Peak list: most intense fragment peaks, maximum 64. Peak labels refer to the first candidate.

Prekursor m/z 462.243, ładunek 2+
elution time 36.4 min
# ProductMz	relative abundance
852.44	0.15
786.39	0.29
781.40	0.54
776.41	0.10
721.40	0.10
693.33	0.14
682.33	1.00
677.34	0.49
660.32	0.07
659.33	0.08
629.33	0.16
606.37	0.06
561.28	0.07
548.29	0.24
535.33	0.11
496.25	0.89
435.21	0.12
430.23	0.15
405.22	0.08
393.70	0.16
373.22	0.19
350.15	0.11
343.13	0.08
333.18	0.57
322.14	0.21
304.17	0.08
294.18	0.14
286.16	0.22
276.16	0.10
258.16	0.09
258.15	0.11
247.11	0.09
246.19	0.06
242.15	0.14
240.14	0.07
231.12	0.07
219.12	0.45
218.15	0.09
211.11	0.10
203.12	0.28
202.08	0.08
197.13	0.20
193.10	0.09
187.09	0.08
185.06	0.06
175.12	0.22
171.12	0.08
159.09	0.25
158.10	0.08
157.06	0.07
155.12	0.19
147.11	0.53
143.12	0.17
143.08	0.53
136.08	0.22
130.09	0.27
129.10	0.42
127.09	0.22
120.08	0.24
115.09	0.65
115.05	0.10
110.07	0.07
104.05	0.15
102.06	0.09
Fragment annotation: 102.06 -> immonium E; 115.09 -> a2; 129.10 -> y1-H2O; 130.09 -> y1-NH3; 136.08 -> immonium Y; 143.08 -> b2; 143.12 -> AV-CO internal; 147.11 -> y1; 159.09 -> immonium W; 171.12 -> AV internal; 242.15 -> b3; 258.15 -> y2-H2O; 258.16 -> VW-CO internal; 276.16 -> y2; 286.16 -> VW internal; 333.18 -> y3; 496.25 -> y4; 682.33 -> y5; 781.40 -> y6; 852.44 -> y7
Best match: AAVWYGEK
Est. probability: 99%
Elemental formula: C44H62N10O12
Explained intensity: 53%
Bond coverage: 7 of 7
Observed mass: 922.471 Da
Stretches of unproven order: none

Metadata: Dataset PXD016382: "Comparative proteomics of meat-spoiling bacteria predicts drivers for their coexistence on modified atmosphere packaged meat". The digest was prepared with trypsin. Which instrument and fragmentation? Q Exactive HF-X and HCD.